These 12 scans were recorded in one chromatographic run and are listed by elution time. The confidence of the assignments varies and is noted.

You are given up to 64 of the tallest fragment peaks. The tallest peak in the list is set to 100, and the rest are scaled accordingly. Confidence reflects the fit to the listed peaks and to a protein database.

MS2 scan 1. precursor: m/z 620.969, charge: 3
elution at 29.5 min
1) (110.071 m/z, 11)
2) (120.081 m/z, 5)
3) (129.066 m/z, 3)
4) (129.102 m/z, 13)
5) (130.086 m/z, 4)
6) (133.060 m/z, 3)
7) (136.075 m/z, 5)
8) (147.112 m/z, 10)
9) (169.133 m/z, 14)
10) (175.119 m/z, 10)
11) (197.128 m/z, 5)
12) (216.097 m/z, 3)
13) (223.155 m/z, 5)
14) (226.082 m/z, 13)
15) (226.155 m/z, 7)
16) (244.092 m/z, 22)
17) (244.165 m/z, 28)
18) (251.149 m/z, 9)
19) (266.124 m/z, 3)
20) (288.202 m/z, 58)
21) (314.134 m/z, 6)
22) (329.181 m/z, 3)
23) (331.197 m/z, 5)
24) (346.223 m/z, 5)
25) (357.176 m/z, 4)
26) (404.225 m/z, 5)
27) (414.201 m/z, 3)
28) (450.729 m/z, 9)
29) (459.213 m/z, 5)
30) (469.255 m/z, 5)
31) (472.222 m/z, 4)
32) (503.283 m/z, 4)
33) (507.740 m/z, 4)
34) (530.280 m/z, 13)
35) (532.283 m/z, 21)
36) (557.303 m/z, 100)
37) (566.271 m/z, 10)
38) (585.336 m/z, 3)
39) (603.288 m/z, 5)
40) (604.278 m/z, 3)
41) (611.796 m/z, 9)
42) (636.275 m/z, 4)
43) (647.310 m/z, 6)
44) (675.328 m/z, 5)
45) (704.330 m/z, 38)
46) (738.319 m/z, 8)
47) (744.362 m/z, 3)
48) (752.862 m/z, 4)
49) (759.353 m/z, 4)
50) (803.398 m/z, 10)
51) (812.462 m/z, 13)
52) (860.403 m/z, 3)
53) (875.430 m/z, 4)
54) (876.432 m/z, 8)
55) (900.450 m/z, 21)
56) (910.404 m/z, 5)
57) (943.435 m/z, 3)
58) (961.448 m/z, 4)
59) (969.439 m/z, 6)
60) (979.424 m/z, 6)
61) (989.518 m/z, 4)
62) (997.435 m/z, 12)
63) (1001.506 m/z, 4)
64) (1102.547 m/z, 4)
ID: (+27.99)-SQLGAHHTTPVGDGAAGTR, high
Share of listed intensity explained: 36%
Bond coverage: 12 of 18
Source protein: Transmembrane protein 41B (TMEM41B, Q5BJD5)
Peak annotations:
704.330 → y(8)+
244.092 → b(2)+
900.450 → y(10)+
532.283 → y(6)+
226.082 → b(2)-H2O+
110.071 → imm H
175.119 → y(1)+
803.398 → y(9)+
450.729 → y(10)++
611.796 → y(13)-NH3++
647.310 → y(7)+
404.225 → y(4)+
752.862 → y(16)++
357.176 → b(3)+
1102.547 → y(12)+
759.353 → b(7)+
961.448 → b(9)+
472.222 → b(9)-H2O++
1001.506 → y(11)+
943.435 → b(9)-H2O+
266.124 → internal GAH
216.097 → a(2)+
414.201 → b(4)+
604.278 → b(6)-H2O+
329.181 → a(3)+
860.403 → b(8)+

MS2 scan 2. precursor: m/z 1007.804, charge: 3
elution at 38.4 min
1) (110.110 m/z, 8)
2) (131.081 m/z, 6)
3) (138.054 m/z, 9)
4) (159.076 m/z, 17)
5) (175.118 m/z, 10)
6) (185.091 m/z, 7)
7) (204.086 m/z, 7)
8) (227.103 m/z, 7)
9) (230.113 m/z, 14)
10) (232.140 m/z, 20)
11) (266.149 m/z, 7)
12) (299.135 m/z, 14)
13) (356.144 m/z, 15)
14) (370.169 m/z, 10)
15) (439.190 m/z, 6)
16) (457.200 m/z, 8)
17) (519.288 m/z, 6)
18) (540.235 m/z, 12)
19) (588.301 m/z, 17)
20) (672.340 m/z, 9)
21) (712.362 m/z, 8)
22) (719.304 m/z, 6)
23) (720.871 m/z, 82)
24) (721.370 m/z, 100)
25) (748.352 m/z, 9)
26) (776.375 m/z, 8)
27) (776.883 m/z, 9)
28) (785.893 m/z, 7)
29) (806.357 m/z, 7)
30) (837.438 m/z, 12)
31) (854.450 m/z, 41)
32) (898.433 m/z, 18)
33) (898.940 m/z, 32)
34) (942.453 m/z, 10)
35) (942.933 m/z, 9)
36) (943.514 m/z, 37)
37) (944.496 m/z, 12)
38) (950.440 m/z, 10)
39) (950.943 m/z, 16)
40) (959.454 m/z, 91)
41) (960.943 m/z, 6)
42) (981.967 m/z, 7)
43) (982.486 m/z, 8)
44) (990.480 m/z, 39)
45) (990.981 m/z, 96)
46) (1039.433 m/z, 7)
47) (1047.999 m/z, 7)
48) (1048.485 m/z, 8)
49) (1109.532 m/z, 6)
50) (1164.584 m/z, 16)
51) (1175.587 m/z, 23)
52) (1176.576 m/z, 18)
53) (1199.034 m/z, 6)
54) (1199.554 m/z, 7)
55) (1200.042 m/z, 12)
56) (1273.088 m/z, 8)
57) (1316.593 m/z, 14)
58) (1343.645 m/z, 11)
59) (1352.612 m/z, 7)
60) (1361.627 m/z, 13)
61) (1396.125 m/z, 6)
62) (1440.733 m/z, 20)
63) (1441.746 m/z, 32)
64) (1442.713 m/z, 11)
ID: TGASASFNSTDPSPEEPPAPSHPHTSSLGR with an M+3 precursor, low or TGASASFN(+0.98)STDPSPEEPPAPSHPHTSSLGR with an M+2 precursor, low
The extra dalton could be deamidation or an isotope peak.
Source protein: Protein Shroom3 (SHROOM3, Q8TF72)
Peak annotations under the best match:
721.370 → y(14)++ 13C
990.981 → y(19)++ 13C
720.871 → y(14)++
854.450 → y(8)+
990.480 → y(19)++
1441.746 → y(14)+ 13C
898.940 → y(17)++ 13C
1175.587 → y(11)+
1440.733 → y(14)+
232.140 → y(2)+
898.433 → y(17)++
159.076 → b(2)+
588.301 → y(11)++
356.144 → internal PEE
299.135 → b(4)-H2O+
230.113 → b(3)+
1200.042 → b(24)++
370.169 → b(5)-H2O+
175.118 → y(1)+
672.340 → y(13)++
776.883 → y(15)-NH3++
712.362 → y(14)-NH3++
776.375 → y(15)-H2O++
457.200 → b(6)-H2O+
1039.433 → b(11)+
266.149 → internal PPA
981.967 → y(19)-NH3++
1047.999 → y(20)++
719.304 → b(8)-NH3+
519.288 → y(5)+
131.081 → a(2)+

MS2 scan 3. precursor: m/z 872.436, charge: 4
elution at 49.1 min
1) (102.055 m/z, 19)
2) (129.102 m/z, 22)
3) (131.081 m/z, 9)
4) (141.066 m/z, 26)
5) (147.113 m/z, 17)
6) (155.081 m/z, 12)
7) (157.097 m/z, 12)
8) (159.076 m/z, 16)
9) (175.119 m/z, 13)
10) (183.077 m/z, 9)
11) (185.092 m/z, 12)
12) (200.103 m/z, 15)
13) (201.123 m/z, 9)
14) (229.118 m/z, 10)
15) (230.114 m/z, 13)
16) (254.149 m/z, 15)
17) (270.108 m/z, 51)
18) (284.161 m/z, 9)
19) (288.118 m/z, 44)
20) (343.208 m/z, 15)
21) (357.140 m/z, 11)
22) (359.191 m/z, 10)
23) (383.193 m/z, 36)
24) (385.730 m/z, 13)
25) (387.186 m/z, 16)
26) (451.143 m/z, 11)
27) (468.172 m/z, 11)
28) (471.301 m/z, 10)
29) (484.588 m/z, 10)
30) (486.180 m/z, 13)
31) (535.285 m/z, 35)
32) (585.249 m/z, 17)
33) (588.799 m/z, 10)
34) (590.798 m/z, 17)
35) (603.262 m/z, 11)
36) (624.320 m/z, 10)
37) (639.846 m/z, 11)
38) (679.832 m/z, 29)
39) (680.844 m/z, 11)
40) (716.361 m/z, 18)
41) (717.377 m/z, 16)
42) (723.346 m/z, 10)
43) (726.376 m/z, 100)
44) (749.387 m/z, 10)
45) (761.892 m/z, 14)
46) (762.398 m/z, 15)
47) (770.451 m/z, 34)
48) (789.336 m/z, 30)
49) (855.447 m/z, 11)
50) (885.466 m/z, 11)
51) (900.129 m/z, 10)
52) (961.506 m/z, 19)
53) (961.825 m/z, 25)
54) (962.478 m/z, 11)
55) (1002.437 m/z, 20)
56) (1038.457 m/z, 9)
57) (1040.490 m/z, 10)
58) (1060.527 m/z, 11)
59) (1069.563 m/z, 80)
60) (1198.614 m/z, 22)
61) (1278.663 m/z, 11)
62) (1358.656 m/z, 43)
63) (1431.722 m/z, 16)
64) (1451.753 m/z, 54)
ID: unknown

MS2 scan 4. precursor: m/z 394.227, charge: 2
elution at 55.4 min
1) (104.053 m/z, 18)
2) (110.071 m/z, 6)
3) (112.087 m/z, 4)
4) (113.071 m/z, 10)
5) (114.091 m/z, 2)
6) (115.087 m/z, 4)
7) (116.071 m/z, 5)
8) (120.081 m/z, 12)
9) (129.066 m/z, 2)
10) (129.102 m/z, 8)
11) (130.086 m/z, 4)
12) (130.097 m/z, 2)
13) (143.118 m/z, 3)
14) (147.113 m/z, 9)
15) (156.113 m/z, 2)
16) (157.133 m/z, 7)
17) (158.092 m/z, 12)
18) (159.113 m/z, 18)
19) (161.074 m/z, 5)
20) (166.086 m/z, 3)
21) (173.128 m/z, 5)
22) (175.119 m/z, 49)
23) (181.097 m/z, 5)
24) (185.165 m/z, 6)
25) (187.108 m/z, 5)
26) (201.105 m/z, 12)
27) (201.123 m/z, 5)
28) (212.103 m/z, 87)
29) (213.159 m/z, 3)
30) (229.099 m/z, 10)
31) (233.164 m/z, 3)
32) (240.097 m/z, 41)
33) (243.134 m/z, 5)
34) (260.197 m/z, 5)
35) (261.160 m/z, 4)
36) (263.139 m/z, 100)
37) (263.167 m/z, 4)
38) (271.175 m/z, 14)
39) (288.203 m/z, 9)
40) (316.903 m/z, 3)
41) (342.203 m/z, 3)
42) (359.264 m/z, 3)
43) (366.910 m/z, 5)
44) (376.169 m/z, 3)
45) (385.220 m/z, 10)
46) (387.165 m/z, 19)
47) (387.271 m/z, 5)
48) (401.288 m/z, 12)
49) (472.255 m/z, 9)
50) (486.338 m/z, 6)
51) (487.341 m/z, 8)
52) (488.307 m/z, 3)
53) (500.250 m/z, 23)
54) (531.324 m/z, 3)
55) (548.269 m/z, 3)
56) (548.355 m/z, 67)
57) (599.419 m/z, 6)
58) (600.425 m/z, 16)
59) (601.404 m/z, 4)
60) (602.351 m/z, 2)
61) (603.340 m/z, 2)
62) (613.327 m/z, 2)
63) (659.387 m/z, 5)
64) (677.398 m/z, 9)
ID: GAE(-18.01)FLLR, moderate
Peak annotations:
212.103 → a(3)+
548.355 → y(4)+
175.119 → y(1)+
240.097 → b(3)+
500.250 → b(5)+
387.165 → b(4)+
271.175 → y(2)-NH3+
401.288 → y(3)+
158.092 → y(1)-NH3+
120.081 → imm F
385.220 → p-H2O++
288.203 → y(2)+
472.255 → a(5)+
659.387 → y(5)+
112.087 → imm R-NH3
261.160 → internal FL
233.164 → internal FL-CO
531.324 → y(4)-NH3+
129.066 → b(2)+
613.327 → b(6)+

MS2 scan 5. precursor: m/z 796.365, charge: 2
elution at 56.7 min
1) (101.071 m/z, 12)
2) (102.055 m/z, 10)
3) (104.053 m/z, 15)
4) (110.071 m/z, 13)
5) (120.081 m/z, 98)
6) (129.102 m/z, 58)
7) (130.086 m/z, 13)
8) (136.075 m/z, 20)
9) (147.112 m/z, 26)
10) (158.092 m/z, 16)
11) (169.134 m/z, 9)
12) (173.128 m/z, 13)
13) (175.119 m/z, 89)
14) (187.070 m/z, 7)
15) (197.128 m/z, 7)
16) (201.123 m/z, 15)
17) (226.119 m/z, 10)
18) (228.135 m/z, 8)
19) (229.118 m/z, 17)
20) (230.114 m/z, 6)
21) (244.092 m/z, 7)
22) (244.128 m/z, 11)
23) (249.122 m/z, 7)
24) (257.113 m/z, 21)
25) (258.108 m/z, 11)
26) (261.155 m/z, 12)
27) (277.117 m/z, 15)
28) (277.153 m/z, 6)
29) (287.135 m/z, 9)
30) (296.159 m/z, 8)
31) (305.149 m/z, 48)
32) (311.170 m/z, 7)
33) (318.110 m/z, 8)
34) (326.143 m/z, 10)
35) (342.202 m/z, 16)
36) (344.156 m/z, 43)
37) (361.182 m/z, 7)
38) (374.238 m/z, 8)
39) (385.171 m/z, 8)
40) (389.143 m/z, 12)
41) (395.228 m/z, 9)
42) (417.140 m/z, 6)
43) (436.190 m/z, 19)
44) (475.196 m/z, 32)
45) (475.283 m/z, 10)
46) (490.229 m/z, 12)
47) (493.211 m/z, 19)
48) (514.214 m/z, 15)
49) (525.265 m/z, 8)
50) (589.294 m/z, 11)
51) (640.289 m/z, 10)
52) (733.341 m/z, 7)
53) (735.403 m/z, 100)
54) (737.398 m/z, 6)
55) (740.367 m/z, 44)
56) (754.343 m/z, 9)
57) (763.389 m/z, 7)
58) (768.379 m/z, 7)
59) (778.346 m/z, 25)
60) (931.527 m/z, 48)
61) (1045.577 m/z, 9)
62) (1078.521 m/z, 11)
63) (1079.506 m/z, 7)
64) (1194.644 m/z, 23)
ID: (+27.99)-EVQEFYKDTYNK, moderate
Peak annotations:
120.081 → imm F
129.102 → y(1)-H2O+
147.112 → y(1)+
257.113 → b(2)+
136.075 → imm Y
229.118 → a(2)+
514.214 → b(4)+
130.086 → y(1)-NH3+
101.071 → imm Q
261.155 → y(2)+
244.128 → y(2)-NH3+
1078.521 → y(8)+
102.055 → imm E
640.289 → y(5)+
525.265 → y(4)+
385.171 → b(3)+

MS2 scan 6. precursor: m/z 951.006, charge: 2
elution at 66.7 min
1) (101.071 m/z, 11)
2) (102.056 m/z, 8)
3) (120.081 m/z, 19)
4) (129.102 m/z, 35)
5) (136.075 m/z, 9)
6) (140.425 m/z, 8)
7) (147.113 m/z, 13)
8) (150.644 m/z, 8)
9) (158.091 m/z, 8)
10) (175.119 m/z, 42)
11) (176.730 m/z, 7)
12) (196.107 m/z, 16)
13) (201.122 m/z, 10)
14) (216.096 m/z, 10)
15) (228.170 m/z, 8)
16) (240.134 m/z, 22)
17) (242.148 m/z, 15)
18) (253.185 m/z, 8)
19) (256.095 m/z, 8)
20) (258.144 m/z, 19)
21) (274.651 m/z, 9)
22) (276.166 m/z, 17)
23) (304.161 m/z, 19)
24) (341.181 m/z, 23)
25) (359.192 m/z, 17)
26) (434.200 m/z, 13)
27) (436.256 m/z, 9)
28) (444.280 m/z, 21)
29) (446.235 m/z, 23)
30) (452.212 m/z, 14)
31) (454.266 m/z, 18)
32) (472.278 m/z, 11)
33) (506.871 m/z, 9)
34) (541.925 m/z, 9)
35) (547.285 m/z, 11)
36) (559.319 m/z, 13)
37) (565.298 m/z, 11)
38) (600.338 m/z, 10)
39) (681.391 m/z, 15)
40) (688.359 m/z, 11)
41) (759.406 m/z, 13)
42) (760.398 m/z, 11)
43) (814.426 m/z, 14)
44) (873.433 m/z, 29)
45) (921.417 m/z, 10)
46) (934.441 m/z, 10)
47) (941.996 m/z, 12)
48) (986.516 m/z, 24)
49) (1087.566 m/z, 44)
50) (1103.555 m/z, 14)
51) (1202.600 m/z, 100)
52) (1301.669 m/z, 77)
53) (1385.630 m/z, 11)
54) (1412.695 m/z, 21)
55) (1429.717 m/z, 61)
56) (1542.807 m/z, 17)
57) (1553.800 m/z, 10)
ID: (+27.99)-KTTLQVDTLNAELAAER, moderate or K(+27.99)TTLQVDTLNAELAAER, very low
Positional isomers that this scan does not fully resolve.
Source protein: Myosin-10 (MYH10, P35580)
Peak annotations under the best match:
1202.600 → y(11)+
1301.669 → y(12)+
1429.717 → y(13)+
1087.566 → y(10)+
175.119 → y(1)+
129.102 → a(1)+
873.433 → y(8)+
986.516 → y(9)+
341.181 → b(3)-H2O+
446.235 → y(4)+
240.134 → b(2)-H2O+
444.280 → a(4)+
1412.695 → y(13)-NH3+
258.144 → b(2)+
304.161 → y(2)+
454.266 → b(4)-H2O+
359.192 → b(3)+
1542.807 → y(14)+
681.391 → b(6)-H2O+
242.148 → internal LQ
814.426 → b(7)+
559.319 → y(5)+
759.406 → y(7)+
941.996 → p-H2O++
472.278 → b(4)+
688.359 → y(6)+
101.071 → imm Q
600.338 → b(5)+
102.056 → imm E
158.091 → y(1)-NH3+

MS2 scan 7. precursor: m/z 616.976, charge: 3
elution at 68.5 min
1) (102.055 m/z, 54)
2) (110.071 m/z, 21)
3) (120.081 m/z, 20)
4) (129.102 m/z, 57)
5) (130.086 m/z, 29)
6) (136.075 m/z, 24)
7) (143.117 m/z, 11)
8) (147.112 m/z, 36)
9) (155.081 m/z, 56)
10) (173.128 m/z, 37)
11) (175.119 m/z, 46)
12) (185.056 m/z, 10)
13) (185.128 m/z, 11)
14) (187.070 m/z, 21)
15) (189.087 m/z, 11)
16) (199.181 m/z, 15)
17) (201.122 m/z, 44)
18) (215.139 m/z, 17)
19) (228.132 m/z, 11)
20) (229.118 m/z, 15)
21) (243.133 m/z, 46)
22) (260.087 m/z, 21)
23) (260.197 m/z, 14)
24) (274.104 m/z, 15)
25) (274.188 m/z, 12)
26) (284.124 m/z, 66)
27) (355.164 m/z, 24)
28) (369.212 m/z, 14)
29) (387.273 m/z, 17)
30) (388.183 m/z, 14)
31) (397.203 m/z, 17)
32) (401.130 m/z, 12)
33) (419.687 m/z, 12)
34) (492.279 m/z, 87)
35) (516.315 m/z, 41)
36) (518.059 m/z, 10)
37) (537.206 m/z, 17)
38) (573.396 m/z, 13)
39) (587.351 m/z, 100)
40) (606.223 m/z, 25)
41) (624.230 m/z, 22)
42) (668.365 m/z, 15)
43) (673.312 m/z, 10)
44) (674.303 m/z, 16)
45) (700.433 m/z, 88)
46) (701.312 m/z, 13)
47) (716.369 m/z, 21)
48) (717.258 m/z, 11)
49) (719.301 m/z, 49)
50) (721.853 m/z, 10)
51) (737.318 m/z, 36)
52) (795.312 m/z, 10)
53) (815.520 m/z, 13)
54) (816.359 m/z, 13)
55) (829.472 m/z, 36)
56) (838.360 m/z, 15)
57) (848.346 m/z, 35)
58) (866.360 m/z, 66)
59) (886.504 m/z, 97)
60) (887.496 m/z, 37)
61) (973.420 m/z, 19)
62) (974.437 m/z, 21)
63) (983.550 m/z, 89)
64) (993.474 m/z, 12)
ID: GSD(-18.01)HSASLEPGELAELVR, very low or GSDHS(-18.01)ASLEPGELAELVR, very low or GSDHSAS(-18.01)LEPGELAELVR, very low or GS(-18.01)DHSASLEPGELAELVR, very low
Positional isomers that this scan does not fully resolve.
Source protein: N-acetylneuraminate-9-phosphate synthase (NANS, Q9NR45)
Peak annotations under the best match:
587.351 → y(5)+
886.504 → y(8)+
983.550 → y(9)+
700.433 → y(6)+
492.279 → y(9)++
866.360 → b(9)+
284.124 → internal EPG
155.081 → internal PG
102.055 → imm E
719.301 → b(8)-H2O+
175.119 → y(1)+
243.133 → internal LE
201.122 → internal SL
516.315 → y(4)+
173.128 → internal SL-CO
737.318 → b(8)+
829.472 → y(7)+
848.346 → b(9)-H2O+
606.223 → b(7)-H2O+
624.230 → b(7)+
187.070 → internal GE
110.071 → imm H
387.273 → y(3)+
215.139 → internal LE-CO
537.206 → b(6)+
274.188 → y(2)+
185.128 → internal LA
185.056 → internal SD(-18.01)

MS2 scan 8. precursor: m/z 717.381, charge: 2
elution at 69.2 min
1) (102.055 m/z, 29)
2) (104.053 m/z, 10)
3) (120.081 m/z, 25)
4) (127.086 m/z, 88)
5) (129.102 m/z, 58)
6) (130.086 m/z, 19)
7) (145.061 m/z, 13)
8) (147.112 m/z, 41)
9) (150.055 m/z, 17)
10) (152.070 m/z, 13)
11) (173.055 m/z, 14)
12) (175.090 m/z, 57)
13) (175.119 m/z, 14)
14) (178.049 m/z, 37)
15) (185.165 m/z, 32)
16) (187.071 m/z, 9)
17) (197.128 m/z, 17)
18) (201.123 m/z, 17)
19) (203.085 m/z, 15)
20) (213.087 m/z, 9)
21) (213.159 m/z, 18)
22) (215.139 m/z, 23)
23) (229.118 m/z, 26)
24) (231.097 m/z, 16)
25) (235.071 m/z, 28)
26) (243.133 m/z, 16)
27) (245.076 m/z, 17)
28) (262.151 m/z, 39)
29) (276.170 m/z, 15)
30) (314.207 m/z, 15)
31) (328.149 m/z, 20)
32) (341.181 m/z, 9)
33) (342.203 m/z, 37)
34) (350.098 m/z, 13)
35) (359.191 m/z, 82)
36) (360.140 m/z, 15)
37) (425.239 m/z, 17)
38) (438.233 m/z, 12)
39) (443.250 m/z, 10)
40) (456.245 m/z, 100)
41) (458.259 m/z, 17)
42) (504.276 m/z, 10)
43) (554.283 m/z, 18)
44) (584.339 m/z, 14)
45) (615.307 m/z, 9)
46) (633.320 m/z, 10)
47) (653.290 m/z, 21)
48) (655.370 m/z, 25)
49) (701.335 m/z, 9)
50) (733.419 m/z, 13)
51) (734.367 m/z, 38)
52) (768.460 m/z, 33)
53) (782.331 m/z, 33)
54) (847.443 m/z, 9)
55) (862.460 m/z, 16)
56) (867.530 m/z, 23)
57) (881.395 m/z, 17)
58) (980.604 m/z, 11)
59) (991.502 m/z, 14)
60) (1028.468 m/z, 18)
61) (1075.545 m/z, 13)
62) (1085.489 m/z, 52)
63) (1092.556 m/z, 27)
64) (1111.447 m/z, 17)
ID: (+27.99)-TVITEEFKVPDK, high
Share of listed intensity explained: 34%
Bond coverage: 8 of 11
Source protein: Far upstream element-binding protein 3 (FUBP3, Q96I24)
Peak annotations:
359.191 → y(3)+
129.102 → y(1)-H2O+
147.112 → y(1)+
342.203 → b(3)+
102.055 → a(1)+
1092.556 → y(9)+
229.118 → b(2)+
120.081 → imm F
130.086 → y(1)-NH3+
554.283 → b(5)-H2O+
425.239 → b(4)-H2O+
201.123 → a(2)+
458.259 → y(4)+
862.460 → y(7)+
314.207 → a(3)+
360.140 → internal TEE
991.502 → y(8)+
733.419 → y(6)+
443.250 → b(4)+
701.335 → b(6)+
341.181 → y(3)-H2O+

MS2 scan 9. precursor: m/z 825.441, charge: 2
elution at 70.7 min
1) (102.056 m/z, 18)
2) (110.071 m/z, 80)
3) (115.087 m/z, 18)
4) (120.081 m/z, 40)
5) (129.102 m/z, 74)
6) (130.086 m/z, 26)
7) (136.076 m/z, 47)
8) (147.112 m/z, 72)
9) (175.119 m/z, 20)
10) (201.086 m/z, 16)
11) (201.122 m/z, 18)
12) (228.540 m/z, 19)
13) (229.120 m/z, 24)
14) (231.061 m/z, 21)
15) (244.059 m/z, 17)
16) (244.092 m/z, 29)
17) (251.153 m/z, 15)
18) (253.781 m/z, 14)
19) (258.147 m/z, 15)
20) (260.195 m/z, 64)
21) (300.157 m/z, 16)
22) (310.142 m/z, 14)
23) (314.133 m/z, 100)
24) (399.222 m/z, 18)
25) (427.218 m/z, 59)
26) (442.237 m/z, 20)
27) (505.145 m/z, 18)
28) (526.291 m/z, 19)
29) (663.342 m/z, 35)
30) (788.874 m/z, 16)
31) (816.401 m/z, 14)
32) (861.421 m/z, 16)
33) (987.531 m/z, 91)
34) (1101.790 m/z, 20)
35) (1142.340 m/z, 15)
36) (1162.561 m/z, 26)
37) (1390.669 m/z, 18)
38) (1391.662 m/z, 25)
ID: (+27.99)-VEGIVHPTTAEIDLK, high
Share of listed intensity explained: 64%
Bond coverage: 7 of 14
Source protein: Core histone macro-H2A.2 (MACROH2A2, Q9P0M6)
Peak annotations:
314.133 → b(3)+
987.531 → y(9)+
110.071 → imm H
129.102 → y(1)-H2O+
147.112 → y(1)+
260.195 → y(2)+
427.218 → b(4)+
663.342 → b(6)+
1162.561 → b(11)+
130.086 → y(1)-NH3+
1391.662 → b(13)+ 13C
229.120 → a(2)+
526.291 → b(5)+
1390.669 → b(13)+
102.056 → imm E
399.222 → a(4)+
201.086 → internal AE

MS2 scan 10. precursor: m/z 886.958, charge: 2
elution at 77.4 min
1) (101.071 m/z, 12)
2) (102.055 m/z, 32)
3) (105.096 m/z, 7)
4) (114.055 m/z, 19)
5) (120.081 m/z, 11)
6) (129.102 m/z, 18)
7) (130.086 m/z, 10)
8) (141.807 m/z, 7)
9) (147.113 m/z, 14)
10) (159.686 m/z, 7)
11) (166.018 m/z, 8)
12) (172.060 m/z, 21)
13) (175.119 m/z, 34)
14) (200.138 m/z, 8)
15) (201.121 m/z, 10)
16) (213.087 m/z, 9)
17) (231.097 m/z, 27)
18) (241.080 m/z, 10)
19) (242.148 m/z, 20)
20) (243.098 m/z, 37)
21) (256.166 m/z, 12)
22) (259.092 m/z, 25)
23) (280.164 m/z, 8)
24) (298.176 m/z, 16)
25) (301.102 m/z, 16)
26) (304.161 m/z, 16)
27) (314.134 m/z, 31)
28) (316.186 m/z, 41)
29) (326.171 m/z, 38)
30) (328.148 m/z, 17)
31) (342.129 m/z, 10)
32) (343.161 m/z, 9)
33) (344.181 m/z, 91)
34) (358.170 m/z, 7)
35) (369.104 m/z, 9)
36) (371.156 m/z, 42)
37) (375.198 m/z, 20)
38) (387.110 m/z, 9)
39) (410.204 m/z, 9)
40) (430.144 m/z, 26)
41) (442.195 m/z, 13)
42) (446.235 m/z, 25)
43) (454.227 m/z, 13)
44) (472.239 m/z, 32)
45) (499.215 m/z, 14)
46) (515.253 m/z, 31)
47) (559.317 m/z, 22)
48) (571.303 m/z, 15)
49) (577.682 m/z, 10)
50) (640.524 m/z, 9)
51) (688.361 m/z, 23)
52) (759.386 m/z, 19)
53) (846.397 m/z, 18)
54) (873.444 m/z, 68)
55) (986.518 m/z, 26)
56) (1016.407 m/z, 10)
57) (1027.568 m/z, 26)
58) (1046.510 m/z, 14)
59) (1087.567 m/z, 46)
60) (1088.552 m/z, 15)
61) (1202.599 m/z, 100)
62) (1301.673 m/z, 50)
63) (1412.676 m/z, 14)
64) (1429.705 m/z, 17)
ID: (+27.99)-TTLQVDTLNAELAAER, moderate
Peak annotations:
1202.599 → y(11)+
344.181 → b(3)+
873.444 → y(8)+
1301.673 → y(12)+
1087.567 → y(10)+
316.186 → a(3)+
326.171 → b(3)-H2O+
175.119 → y(1)+
102.055 → a(1)+
472.239 → b(4)+
231.097 → b(2)+
986.518 → y(9)+
446.235 → y(4)+
688.361 → y(6)+
559.317 → y(5)+
242.148 → internal LQ
375.198 → y(3)+
759.386 → y(7)+
1429.705 → y(13)+
304.161 → y(2)+
571.303 → b(5)+
1412.676 → y(13)-NH3+
454.227 → b(4)-H2O+
256.166 → internal LAA
101.071 → imm Q
343.161 → internal QVD
213.087 → b(2)-H2O+
358.170 → y(3)-NH3+

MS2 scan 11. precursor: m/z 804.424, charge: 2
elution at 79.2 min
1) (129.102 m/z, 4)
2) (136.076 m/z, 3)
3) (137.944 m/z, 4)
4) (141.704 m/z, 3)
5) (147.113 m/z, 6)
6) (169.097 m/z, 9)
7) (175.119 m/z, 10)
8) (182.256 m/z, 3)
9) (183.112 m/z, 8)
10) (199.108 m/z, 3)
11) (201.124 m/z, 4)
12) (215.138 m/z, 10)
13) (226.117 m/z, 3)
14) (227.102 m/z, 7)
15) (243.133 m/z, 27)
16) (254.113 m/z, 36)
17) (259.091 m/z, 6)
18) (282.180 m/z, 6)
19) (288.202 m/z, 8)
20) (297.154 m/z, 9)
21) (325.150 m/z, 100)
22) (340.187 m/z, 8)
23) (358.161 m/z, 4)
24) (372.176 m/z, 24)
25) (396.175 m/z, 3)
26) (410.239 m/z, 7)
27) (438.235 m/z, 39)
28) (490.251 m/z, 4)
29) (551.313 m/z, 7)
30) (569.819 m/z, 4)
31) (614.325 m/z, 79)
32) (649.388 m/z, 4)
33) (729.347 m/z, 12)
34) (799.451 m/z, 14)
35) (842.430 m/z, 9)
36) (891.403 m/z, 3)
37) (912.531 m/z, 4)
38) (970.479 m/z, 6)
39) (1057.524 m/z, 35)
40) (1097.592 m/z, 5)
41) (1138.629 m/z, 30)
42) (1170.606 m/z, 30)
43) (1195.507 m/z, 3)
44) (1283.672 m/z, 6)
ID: (+27.99)-QPAIISQLDPVNER, high
Share of listed intensity explained: 68%
Bond coverage: 9 of 13
Source protein: ATP-dependent RNA helicase A (DHX9, Q08211)
Peak annotations:
325.150 → b(3)+
614.325 → y(5)+
438.235 → b(4)+
254.113 → b(2)+
1057.524 → y(9)+
1170.606 → y(10)+
729.347 → y(6)+
175.119 → y(1)+
842.430 → y(7)+
297.154 → a(3)+
169.097 → internal PA
183.112 → internal IS-H2O
551.313 → b(5)+
410.239 → a(4)+
282.180 → internal PAI
970.479 → y(8)+
1283.672 → y(11)+
201.124 → internal IS
226.117 → a(2)+

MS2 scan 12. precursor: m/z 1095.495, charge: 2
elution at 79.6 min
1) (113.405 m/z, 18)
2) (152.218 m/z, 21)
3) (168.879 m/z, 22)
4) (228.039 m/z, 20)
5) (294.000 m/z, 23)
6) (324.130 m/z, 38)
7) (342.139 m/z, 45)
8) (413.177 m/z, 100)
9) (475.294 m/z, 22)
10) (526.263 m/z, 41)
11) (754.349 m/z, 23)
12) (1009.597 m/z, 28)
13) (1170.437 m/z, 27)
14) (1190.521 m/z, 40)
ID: (+27.99)-NAQAIEDMVGYAQETQHEK, low
Peak annotations:
413.177 → b(4)+
342.139 → b(3)+
526.263 → b(5)+
1190.521 → y(10)+
324.130 → b(3)-H2O+
754.349 → y(6)-NH3+

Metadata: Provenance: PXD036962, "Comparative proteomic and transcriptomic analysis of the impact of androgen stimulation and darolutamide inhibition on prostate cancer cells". Organism(s): Homo sapiens. Androgen-sensitive VCaP prostate cancer cells were stimulated with the synthetic androgen R1881 and treated with the AR antagonist darolutamide, and profiled by label-free proteomics at two time points. The study compares protein responses with transcript responses to androgen stimulation and AR inhibition. VCaP cells lysed in 5% SDS, trypsin digestion (S-trap), high-pH reverse phase fractionation into 6 fractions, 2 h nanoLC-MS/MS on Q Exactive Plus, label-free quantification with MaxQuant. Conditions of this sample: strain: VCaP; material: prostate cancer cell line. Enzymatic digestion was performed using trypsin. Mass spectrometer Q Exactive Plus, fragmentation HCD.